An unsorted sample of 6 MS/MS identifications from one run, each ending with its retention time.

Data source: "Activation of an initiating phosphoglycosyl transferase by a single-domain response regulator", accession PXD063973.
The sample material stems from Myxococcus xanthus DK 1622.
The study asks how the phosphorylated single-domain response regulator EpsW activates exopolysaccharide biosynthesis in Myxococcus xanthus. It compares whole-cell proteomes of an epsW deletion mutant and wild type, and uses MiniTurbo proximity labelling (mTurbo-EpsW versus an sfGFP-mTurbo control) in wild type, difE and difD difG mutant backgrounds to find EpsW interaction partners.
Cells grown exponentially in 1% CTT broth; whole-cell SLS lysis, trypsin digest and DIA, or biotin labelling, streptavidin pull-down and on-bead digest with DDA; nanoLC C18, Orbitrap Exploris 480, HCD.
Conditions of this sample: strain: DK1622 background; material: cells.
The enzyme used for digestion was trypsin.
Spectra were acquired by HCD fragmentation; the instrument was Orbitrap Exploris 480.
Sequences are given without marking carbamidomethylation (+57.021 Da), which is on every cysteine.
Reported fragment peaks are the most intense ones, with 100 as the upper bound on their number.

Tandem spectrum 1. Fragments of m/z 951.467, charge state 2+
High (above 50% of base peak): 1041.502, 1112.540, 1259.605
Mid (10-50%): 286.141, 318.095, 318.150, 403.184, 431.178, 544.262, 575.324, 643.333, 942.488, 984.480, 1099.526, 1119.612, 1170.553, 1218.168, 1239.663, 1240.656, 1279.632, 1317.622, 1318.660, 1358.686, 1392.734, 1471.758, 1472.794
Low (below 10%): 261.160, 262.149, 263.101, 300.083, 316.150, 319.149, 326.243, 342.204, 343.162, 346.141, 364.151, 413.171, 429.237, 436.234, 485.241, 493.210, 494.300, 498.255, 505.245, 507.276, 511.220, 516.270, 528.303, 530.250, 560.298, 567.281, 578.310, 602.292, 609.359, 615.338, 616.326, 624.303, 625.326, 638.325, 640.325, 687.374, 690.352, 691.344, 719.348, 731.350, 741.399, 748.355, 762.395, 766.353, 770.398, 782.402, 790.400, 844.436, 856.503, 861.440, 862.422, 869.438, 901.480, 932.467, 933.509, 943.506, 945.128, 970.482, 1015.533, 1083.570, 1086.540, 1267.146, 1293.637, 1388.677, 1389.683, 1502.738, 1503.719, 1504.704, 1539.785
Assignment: DSDILVFAGPGVEYYTR
Conf.: 99%
Assignments: 602.292: y(4), 984.480: y(8), 1041.502: y(9), 1112.540: y(10), 1259.605: y(11), 1358.686: y(12), 1471.758: y(13), 318.095: b(3), 431.178: b(4), 544.262: b(5), 643.333: b(6), 790.400: b(7), 861.440: b(8), 300.083: b(3)-H2O, 413.171: b(4)-H2O, 625.326: b(6)-H2O, 403.184: a(4), 516.270: a(5), 615.338: a(6), 286.141: internal GVE, 316.150: internal SDI, 326.243: internal ILV, 342.204: internal DIL, 429.237: internal SDIL
Elution time: 34.9 minutes

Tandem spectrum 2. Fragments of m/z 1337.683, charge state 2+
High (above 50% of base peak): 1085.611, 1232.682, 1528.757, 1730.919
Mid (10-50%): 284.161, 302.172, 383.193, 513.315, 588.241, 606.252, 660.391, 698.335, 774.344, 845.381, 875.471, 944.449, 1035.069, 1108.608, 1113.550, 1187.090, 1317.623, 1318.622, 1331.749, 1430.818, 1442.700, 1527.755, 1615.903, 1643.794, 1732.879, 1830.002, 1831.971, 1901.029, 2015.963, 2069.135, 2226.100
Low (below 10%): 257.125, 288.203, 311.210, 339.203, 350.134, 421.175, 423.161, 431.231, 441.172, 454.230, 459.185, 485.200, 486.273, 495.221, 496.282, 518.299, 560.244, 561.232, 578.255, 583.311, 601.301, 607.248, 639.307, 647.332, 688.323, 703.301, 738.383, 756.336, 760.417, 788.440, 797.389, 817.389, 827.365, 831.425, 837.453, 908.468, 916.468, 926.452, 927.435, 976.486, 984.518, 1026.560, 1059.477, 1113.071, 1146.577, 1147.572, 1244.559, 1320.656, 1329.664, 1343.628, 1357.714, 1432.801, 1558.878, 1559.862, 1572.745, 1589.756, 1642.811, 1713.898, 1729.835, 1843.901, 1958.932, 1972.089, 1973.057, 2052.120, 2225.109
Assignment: AGQSDFPAAVN[+0.9840]GQVVFPLSQFPQLR
Conf.: 99%
Assignments: 288.203: y(2), 513.315: y(4), 660.391: y(5), 788.440: y(6), 875.471: y(7), 1085.611: y(9), 1232.682: y(10), 1331.749: y(11), 1430.818: y(12), 1558.878: y(13), 1615.903: y(14), 1730.919: y(15), 1830.002: y(16), 1901.029: y(17), 1972.089: y(18), 2069.135: y(19), 1035.069: y(19)++, 1108.608: y(20)++, 257.125: b(3), 459.185: b(5), 606.252: b(6), 703.301: b(7), 774.344: b(8), 845.381: b(9), 944.449: b(10), 1059.477: b(11), 1244.559: b(13), 1343.628: b(14), 1442.700: b(15), 1589.756: b(16), 496.282: y(4)-NH3, 1713.898: y(15)-NH3, 2052.120: y(19)-NH3, 1026.560: y(19)-NH3++, 441.172: b(5)-H2O, 588.241: b(6)-H2O, 756.336: b(8)-H2O, 827.365: b(9)-H2O, 927.435: b(10)-NH3, 1572.745: b(16)-NH3, 578.255: a(6), 817.389: a(9), 339.203: internal PQL, 350.134: internal SDF, 454.230: internal PAAVN[+0.9840], 486.273: internal FPQL
Elution time: 39.6 minutes

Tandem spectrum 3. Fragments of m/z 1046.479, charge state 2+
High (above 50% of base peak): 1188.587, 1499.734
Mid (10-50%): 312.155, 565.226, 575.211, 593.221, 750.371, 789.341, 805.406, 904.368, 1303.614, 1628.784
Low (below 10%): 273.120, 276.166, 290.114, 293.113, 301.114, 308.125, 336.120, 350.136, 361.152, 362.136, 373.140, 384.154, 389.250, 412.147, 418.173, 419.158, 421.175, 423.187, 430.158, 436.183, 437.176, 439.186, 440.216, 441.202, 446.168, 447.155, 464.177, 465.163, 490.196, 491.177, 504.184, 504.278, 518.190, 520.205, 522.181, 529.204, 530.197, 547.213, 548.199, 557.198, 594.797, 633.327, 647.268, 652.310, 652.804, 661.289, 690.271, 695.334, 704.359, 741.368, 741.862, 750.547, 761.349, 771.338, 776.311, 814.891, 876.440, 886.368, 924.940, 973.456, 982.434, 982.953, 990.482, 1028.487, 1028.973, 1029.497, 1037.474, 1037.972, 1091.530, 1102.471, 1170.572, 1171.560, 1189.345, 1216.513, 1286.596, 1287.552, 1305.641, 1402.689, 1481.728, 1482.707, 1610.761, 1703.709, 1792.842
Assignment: GAN[+0.9840]GYEPVDPTNATAEDITR
Conf.: 95%
Assignments: 276.166: y(2), 389.250: y(3), 504.278: y(4), 633.327: y(5), 704.359: y(6), 805.406: y(7), 876.440: y(8), 990.482: y(9), 1091.530: y(10), 1188.587: y(11), 594.797: y(11)++, 1303.614: y(12), 652.310: y(12)++, 1402.689: y(13), 1499.734: y(14), 750.371: y(14)++, 1628.784: y(15), 814.891: y(15)++, 924.940: y(17)++, 301.114: b(4), 464.177: b(5), 593.221: b(6), 690.271: b(7), 789.341: b(8), 904.368: b(9), 1102.471: b(11), 1216.513: b(12), 1287.552: b(13), 1703.709: b(17), 973.456: y(9)-NH3, 1170.572: y(11)-H2O, 1171.560: y(11)-NH3, 1286.596: y(12)-NH3, 1481.728: y(14)-H2O, 1482.707: y(14)-NH3, 741.368: y(14)-H2O++, 741.862: y(14)-NH3++, 1610.761: y(15)-H2O, 446.168: b(5)-H2O, 447.155: b(5)-NH3, 575.211: b(6)-H2O, 771.338: b(8)-H2O, 273.120: a(4), 436.183: a(5), 565.226: a(6), 761.349: a(8), 1037.474: p-H2O++, 1037.972: p-NH3++, 293.113: internal YE, 312.155: internal PVD, 336.120: internal N[+0.9840]GY, 350.136: internal GYE, 465.163: internal N[+0.9840]GYE
Elution time: 21.5 minutes

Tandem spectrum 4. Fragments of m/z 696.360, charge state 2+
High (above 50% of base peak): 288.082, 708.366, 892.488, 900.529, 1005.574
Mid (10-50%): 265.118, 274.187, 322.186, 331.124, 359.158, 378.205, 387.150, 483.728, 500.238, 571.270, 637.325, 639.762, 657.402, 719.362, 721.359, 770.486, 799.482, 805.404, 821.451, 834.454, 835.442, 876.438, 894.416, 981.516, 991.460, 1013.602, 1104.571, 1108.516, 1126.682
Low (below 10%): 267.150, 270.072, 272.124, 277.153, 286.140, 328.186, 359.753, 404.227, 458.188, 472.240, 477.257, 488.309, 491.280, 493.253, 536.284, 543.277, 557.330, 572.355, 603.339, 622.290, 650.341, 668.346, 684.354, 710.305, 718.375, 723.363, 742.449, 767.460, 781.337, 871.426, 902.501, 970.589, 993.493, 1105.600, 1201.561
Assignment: N[+0.9840]GDVIAIATFDVR
Conf.: 95%
Assignments: 274.187: y(2), 536.284: y(4), 637.325: y(5), 708.366: y(6), 821.451: y(7), 892.488: y(8), 1005.574: y(9), 288.082: b(3), 387.150: b(4), 500.238: b(5), 571.270: b(6), 684.354: b(7), 270.072: b(3)-H2O, 359.158: a(4), 472.240: a(5), 543.277: a(6), 272.124: internal GDV, 328.186: internal DVI
Elution time: 33.0 minutes

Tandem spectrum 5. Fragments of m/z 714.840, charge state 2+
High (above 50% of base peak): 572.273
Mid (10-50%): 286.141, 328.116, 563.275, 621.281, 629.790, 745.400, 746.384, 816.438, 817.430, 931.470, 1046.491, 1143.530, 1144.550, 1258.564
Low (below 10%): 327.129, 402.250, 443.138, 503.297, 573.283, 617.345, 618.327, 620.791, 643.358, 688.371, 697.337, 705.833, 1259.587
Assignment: AVDPDN[+0.9840]AGANTQVR
Conf.: 95%
Assignments: 402.250: y(3), 503.297: y(4), 617.345: y(5), 688.371: y(6), 745.400: y(7), 816.438: y(8), 931.470: y(9), 1046.491: y(10), 1143.530: y(11), 572.273: y(11)++, 1258.564: y(12), 629.790: y(12)++, 286.141: b(3), 563.275: y(11)-H2O++, 620.791: y(12)-H2O++, 621.281: y(12)-NH3++, 705.833: p-H2O++, 328.116: internal DPD
Elution time: 12.4 minutes

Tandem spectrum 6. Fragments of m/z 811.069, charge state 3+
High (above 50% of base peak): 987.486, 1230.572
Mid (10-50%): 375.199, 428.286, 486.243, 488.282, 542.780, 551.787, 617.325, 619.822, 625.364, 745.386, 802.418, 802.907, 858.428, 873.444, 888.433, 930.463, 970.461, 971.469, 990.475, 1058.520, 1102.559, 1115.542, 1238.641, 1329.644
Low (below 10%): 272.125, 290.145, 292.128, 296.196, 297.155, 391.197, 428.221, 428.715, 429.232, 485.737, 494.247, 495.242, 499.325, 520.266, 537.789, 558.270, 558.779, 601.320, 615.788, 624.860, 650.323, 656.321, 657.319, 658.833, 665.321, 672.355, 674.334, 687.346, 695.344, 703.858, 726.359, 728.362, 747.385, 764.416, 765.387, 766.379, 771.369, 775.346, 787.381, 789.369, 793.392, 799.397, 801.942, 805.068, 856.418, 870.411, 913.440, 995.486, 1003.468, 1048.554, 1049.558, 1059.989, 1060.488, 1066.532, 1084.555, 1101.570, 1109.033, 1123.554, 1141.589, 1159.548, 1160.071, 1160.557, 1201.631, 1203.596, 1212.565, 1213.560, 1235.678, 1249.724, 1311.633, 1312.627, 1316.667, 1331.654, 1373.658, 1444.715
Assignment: ITVDKDN[+0.9840]TTIVDGAGGQQEIEAR
Conf.: 99%
Assignments: 375.199: y(3), 488.282: y(4), 617.325: y(5), 745.386: y(6), 873.444: y(7), 930.463: y(8), 987.486: y(9), 494.247: y(9)++, 1058.520: y(10), 1115.542: y(11), 558.270: y(11)++, 1230.572: y(12), 615.788: y(12)++, 1329.644: y(13), 665.321: y(13)++, 1109.033: y(21)++, 1159.548: y(22)++, 429.232: b(4), 672.355: b(6), 787.381: b(7), 888.433: b(8), 495.242: b(9)++, 1102.559: b(10), 551.787: b(10)++, 1201.631: b(11), 601.320: b(11)++, 1316.667: b(12), 658.833: b(12)++, 687.346: b(13)++, 1444.715: b(14), 728.362: y(6)-NH3, 856.418: y(7)-NH3, 428.221: y(7)-H2O++, 428.715: y(7)-NH3++, 913.440: y(8)-NH3, 970.461: y(9)-NH3, 485.737: y(9)-NH3++, 1212.565: y(12)-H2O, 1311.633: y(13)-H2O, 1312.627: y(13)-NH3, 656.321: y(13)-H2O++, 296.196: b(3)-H2O, 870.411: b(8)-H2O, 971.469: b(9)-H2O, 486.243: b(9)-H2O++, 1084.555: b(10)-H2O, 542.780: b(10)-H2O++, 650.323: b(12)-NH3++, 771.369: b(16)-NH3++, 805.068: p-H2O+++, 272.125: internal VDG, 1213.560: y(12)-H2O isotope
Elution time: 19.5 minutes